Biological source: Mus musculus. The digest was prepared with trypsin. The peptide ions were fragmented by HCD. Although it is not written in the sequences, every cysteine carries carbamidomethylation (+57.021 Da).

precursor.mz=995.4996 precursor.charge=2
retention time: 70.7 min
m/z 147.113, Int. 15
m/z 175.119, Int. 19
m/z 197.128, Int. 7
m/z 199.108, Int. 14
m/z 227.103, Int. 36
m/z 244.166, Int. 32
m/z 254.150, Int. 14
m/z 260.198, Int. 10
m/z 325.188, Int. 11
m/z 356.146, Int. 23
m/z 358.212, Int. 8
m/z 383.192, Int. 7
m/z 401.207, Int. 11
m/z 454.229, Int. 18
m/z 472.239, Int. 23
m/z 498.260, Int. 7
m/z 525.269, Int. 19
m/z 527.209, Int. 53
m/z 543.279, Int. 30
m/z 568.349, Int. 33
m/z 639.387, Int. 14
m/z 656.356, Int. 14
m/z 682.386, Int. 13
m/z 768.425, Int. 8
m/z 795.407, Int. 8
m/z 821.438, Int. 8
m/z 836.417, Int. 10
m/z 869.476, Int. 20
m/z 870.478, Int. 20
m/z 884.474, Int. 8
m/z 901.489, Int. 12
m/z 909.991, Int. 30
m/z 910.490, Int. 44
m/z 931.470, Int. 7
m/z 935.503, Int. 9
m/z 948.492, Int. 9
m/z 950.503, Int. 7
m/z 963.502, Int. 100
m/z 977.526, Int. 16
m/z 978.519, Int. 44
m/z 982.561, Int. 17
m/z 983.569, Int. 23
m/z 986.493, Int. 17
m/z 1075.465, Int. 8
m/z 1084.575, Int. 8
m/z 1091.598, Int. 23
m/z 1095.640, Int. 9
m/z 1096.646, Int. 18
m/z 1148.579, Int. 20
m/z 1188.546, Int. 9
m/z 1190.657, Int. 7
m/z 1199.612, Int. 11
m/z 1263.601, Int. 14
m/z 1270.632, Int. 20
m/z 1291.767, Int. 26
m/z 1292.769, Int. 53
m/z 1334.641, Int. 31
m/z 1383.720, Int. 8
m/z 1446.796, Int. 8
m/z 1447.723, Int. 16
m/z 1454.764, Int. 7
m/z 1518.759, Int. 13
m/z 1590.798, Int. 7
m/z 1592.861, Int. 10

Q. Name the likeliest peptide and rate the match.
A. ASLEAAIADAEQRGEM(ox)AIK (very strong, 99%)

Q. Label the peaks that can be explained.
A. 147.113: y1, 260.198: y2, 948.492: y8, 1148.579: y10, 1263.601: y11, 1334.641: y12, 1447.723: y13, 1518.759: y14, 795.407: y15 2+, 401.207: b4, 472.239: b5, 543.279: b6, 656.356: b7, 931.470: y8-NH3, 1084.575: y10-CH4SO, 1199.612: y11-CH4SO, 1383.720: y13-CH4SO, 1454.764: y14-CH4SO, 254.150: b3-H2O, 383.192: b4-H2O, 454.229: b5-H2O, 525.269: b6-H2O, 244.166: a3, 963.502: prec-CH4SO 2+, 986.493: prec-H2O 2+